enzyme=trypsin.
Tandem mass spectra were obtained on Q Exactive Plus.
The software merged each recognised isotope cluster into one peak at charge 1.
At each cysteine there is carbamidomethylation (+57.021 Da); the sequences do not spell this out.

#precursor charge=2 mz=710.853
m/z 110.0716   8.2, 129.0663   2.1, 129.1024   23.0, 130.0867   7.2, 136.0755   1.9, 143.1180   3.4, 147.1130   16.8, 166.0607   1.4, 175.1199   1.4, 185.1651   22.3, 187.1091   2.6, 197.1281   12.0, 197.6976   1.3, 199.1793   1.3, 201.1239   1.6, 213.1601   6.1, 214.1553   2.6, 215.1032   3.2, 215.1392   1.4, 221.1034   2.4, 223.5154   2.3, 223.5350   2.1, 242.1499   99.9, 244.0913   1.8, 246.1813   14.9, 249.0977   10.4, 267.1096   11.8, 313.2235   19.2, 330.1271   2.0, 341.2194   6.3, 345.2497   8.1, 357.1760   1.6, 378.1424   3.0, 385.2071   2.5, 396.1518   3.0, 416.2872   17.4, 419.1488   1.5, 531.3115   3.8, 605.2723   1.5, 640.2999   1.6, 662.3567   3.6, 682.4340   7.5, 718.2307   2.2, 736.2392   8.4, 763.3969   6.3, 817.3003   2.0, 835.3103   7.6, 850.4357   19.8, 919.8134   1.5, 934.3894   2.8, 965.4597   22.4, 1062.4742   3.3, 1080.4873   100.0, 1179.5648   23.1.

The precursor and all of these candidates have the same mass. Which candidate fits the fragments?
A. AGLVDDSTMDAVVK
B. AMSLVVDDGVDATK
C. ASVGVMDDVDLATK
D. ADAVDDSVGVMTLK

A; AGLVDDSTMDAVVK. Per candidate, the matched b and y ions number 14 for A, 1 for B, 1 for C and 2 for D.

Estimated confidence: confident
Fragment matches: b2 at 129.0663, y1-H2O at 129.1024, y1-NH3 at 130.0867, y1 at 147.1130, LV-CO internal at 185.1651, VD-CO internal at 187.1091, LV internal at 213.1601, a3 at 214.1553, VD internal at 215.1032, b3 at 242.1499, y2 at 246.1813, a4 at 313.2235, VDD internal at 330.1271, b4 at 341.2194, y3 at 345.2497, GLVD internal at 385.2071, y4 at 416.2872, y5 at 531.3115, b7-H2O at 640.2999, y6 at 662.3567, y7 at 763.3969, y8 at 850.4357, y9 at 965.4597, y10-H2O at 1062.4742, y10 at 1080.4873, y11 at 1179.5648